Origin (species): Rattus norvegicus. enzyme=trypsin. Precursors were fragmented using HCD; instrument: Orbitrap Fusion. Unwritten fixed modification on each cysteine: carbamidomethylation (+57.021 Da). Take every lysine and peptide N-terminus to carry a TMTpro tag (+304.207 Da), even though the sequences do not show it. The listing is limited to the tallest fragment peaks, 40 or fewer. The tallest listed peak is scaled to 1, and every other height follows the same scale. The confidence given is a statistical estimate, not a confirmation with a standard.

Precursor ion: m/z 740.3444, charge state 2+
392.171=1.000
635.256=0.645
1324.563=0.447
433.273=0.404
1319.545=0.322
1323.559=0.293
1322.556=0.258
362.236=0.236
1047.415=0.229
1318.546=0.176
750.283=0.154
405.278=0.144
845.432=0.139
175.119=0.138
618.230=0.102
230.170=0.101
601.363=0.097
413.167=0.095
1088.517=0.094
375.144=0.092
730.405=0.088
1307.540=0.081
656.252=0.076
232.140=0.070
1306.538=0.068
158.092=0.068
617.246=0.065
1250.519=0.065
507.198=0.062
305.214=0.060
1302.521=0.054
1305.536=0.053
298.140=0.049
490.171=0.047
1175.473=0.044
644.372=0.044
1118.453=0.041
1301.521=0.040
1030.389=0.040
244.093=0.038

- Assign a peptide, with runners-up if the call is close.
  GAPAEDQDCGR 0.99

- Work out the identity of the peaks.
  y1-NH3 (158.092), y1 (175.119), y2 (232.140), DQ internal (244.093), PAE internal (298.140), tag ion (305.214), b1 (362.236), y3-NH3 (375.144), y3 (392.171), a2 (405.278), PAED internal (413.167), b2 (433.273), y4-NH3 (490.171), y4 (507.198), b4 (601.363), y5-H2O (617.246), y5-NH3 (618.230), y5 (635.256), PAEDQD internal (656.252), b5 (730.405), y6 (750.283), b6 (845.432), y9-NH3 (1030.389), y9 (1047.415), b8 (1088.517), y10 (1118.453)

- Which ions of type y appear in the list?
  y1, y2, y3, y4, y5, y6, y9 and y10.

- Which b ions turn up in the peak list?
  b1, b2, b4, b5, b6 and b8.

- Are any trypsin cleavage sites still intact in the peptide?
  None present.